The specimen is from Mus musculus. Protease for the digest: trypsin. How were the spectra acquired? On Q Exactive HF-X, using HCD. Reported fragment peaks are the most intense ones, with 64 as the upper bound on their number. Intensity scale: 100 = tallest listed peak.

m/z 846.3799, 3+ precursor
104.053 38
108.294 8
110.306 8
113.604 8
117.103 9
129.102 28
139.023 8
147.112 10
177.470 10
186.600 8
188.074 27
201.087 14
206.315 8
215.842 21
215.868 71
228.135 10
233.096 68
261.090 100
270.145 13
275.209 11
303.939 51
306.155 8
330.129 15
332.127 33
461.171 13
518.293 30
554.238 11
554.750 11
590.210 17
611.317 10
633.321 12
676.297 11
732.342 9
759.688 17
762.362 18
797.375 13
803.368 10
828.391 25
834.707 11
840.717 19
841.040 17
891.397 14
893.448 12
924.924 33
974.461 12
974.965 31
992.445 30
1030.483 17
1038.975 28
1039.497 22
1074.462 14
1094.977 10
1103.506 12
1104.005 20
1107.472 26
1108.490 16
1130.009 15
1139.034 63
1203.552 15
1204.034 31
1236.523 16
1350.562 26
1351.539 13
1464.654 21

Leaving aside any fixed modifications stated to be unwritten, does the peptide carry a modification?
No.

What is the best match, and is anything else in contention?
MEAEEVKEQINEDTEEDGGEKK
Confidence in the match: 99%

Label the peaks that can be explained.
104.05 imm. M, 129.10 y1-H2O, 147.11 y1, 201.09 int. EA, 228.14 int. IN, 233.10 a2, 261.09 b2, 275.21 y2, 330.13 int. EAE, 332.13 b3, 461.17 b4, 518.29 y5, 554.24 y10++, 590.21 b5, 633.32 y6, 732.34 y13++, 759.69 y20+++, 762.36 y7, 840.72 p-NH3+++, 891.40 y8, 924.92 y16++, 974.46 y17++, 992.45 y9, 1030.48 y18-NH3++, 1038.98 y18++, 1074.46 b9, 1094.98 y19-NH3++, 1103.51 y19++, 1104.01 y19++ M+1, 1107.47 y10, 1130.01 y20-H2O++, 1139.03 y20++, 1203.55 y21++, 1236.52 y11, 1350.56 y12